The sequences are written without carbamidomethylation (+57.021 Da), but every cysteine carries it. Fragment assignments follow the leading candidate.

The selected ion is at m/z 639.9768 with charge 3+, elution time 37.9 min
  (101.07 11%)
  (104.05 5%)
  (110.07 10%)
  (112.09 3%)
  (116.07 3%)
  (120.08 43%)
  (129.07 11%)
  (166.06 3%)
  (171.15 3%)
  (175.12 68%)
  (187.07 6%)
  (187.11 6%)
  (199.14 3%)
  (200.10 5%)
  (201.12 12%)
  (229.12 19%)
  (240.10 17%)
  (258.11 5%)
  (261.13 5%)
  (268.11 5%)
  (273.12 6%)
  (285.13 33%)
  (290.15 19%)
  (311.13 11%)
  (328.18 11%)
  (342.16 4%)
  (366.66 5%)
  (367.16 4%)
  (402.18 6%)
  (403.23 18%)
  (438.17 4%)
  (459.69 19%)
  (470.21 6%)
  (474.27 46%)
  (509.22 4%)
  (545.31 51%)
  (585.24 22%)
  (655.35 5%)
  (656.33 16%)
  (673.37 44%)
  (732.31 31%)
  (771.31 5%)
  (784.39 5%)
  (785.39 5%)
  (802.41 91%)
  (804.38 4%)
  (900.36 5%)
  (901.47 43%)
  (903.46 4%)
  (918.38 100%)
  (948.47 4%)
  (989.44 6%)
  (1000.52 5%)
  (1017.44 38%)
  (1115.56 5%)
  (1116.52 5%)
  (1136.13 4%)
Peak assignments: no assignments
ID: unassigned
Measured neutral mass: 1916.909 Da

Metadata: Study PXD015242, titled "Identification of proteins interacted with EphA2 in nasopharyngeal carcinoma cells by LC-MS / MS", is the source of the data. Material from Homo sapiens was analysed. NP-40 lysates of 5-8F cells; anti-EphA2 co-immunoprecipitation with Protein G-Sepharose; SDS-PAGE with Coomassie staining; gel bands excised and in-gel trypsin digested; nanoLC-MS/MS on Q Exactive; Mascot search against Swiss-Prot human. Sample details: strain: 5-8F nasopharyngeal carcinoma cell line; material: cell lysate; health: nasopharyngeal carcinoma; extract: anti-EphA2 co-immunoprecipitate, SDS-PAGE in-gel tryptic digest. Digested with trypsin. Instrument and fragmentation method: Q Exactive, HCD.